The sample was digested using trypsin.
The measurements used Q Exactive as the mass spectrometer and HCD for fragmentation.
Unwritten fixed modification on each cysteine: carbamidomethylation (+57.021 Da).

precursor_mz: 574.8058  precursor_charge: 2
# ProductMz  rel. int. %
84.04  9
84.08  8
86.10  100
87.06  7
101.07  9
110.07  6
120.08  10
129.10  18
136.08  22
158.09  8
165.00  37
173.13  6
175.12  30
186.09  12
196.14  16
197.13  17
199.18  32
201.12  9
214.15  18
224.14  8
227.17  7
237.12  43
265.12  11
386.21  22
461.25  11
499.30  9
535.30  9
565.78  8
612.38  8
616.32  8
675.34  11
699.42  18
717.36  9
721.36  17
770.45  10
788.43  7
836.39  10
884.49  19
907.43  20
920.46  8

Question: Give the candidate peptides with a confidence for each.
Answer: TYNASLIPNR
Certainty: almost certain
Not ruled out: none found

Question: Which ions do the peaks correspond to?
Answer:
86.10 imm. L/I
87.06 imm. N
136.08 imm. Y
158.09 y1-NH3
173.13 int. SL-CO
175.12 y1
186.09 int. NA
199.18 int. LI-CO
201.12 int. SL
227.17 int. LI
237.12 a2
265.12 b2
386.21 y3
499.30 y4
612.38 y5
699.42 y6
770.45 y7
884.49 y8

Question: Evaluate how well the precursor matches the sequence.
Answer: The m/z should be 574.8066 in theory, so the error is -1.3 ppm.